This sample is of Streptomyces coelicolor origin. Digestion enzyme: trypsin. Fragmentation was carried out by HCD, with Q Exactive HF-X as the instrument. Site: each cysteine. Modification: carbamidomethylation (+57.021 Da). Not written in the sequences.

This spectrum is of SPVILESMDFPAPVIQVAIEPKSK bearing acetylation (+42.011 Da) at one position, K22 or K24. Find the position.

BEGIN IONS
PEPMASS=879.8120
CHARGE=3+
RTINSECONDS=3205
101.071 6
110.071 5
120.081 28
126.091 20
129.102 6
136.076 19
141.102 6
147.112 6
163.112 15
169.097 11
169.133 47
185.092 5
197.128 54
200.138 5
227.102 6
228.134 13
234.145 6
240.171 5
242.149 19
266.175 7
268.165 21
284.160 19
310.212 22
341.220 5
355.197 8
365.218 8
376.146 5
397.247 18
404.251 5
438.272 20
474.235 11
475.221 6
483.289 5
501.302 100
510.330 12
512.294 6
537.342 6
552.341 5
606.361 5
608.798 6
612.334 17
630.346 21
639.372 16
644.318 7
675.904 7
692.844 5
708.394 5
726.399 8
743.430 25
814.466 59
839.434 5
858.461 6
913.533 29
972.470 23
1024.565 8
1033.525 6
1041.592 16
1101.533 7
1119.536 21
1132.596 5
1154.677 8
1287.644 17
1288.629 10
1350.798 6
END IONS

Localization to K22 is in line with y1 at 147.112 and y2 at 234.145; localization to K24 is not. So it is K22: SPVILESMDFPAPVIQVAIEPK[Acetyl]SK.

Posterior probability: 99%
Explained peaks:
mz,ion
501.30,y4
814.47,y7
197.13,int(PV)
169.13,int(PV-CO)
913.53,y8
120.08,imm. F
743.43,y6
972.47,b9
310.21,int(PVI)
1119.54,b10
630.35,y5
268.17,int(PK[Acetyl])
126.09,imm. K(ac)-NH3
438.27,int(PVIQ)
242.15,y4-H2O 2+
284.16,b3
397.25,b4
612.33,y5-H2O
639.37,b6
1041.59,y9
228.13,int(QV)
510.33,b5
169.10,int(PA)
726.40,b7
365.22,int(PAPV)
1154.68,y10
1024.57,y9-NH3
355.20,int(PK[Acetyl]S)
1101.53,b10-H2O
675.90,y12 2+
1350.80,y12
537.34,int(PVIQV)
101.07,imm. Q
129.10,y1-H2O
147.11,y1
227.10,int(EP)
512.29,y9-H2O 2+
234.15,y2
141.10,int(PA-CO)
483.29,y4-H2O
708.39,b7-H2O
185.09,b2
404.25,y3
240.17,int(PK[Acetyl]-CO)
839.43,b8-H2O
200.14,int(QV-CO)
341.22,int(VIQ)
606.36,int(PAPVIQ)
552.34,int(PVILE)